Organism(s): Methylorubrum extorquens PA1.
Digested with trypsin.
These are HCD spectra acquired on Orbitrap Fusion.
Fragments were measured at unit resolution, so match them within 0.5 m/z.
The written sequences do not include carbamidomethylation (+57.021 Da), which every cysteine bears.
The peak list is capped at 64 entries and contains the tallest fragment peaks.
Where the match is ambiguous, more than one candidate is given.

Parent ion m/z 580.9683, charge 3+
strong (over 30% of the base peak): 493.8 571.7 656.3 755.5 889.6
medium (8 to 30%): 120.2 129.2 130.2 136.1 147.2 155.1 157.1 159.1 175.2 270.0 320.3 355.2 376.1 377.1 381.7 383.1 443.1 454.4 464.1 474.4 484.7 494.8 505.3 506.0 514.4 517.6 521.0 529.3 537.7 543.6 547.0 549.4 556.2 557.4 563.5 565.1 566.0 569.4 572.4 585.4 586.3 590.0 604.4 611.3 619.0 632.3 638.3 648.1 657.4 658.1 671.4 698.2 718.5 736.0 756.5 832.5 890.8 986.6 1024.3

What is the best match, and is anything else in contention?
  AYAHAAAVPGDLVEAASK - 0.99

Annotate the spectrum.
129.2 y(1)-H2O
136.1 immonium Y
147.2 y(1)
376.1 y(4)
443.1 b(4)
493.8 y(10)²⁺
505.3 y(5)
514.4 b(5)
543.6 y(11)²⁺
569.4 b(12)²⁺
585.4 b(6)
604.4 y(6)
619.0 b(13)²⁺
656.3 b(7)
657.4 b(7) isotope
718.5 y(15)²⁺
755.5 b(8)
756.5 b(8) isotope
832.5 y(8)
889.6 y(9)
986.6 y(10)

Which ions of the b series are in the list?
b4, b5, b6, b7, b8, b12 and b13.

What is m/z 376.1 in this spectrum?
At m/z 376.1: y(4), corresponding to the last 4 residues (AASK), charge 1+.

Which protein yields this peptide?
Metal-dependent carboxypeptidase (KEC54_01125, A0AAX3WHS1), residues 87 to 104; the same sequence is also encoded elsewhere (other genes: 1).

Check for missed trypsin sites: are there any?
None were missed.